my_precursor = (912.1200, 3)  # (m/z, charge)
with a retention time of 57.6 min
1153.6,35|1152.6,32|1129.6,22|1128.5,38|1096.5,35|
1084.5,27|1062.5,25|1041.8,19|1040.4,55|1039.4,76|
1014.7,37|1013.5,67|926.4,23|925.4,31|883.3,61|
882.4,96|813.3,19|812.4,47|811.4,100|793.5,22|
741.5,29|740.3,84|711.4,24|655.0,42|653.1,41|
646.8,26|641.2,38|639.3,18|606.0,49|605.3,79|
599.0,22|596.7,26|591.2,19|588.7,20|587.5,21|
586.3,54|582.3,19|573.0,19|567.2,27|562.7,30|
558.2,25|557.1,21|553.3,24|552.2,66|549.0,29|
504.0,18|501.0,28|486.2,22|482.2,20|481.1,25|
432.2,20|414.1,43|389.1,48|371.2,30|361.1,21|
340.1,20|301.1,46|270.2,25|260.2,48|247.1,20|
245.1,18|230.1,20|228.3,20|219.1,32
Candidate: FVSDHPELNIGVIANDMAASTYELK
How sure: 99%
Other possibilities: none in contention
Theoretical neutral mass: 2733.3320 Da
Error: +2.3 ppm
Cleavages seen: 17 of 24
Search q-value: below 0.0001
Protein: Prephenate dehydratase (pheA, P21203)
Organism: Bacillus subtilis
Measured neutral mass: 2733.338 Da
Order not shown by the fragments: F1-V2, S3-H5, P6-L8, A14-N15, L24-K25
Assigned peaks: y7 at 811.4; y8 at 882.4; y6 at 740.3; b11^2 at 605.3; b9 at 1039.4; y9 at 1013.5; y4 at 552.2; y8 13C at 883.3; b9 13C at 1040.4; b5 at 586.3; y3 at 389.1; y2 at 260.2; b12^2 at 655.0; y5 at 653.1; y10 at 1128.5; y9 13C at 1014.7; a2 at 219.1; b10 at 1152.6; b8 at 925.4; y3-18 or y6^2 at 371.2; y6 13C at 741.5; a5 at 558.2; y4 13C at 553.3; b13^2 at 711.4; b8 13C at 926.4; y7-18 at 793.5; y10 13C at 1129.6; b2 at 247.1; b20^2 at 1041.8

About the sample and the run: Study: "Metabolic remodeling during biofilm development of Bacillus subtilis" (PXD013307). This one is from Bacillus subtilis subsp. subtilis NCIB 3610 = ATCC 6051 = DSM 10. Experimental condition: strain: NCIB 3610; material: pellicle biofilm cells; time: 28 h. The peptides come from proteins digested with trypsin. Fragmentation was done with HCD. Fragment masses are of low resolution, good to about 0.5 m/z.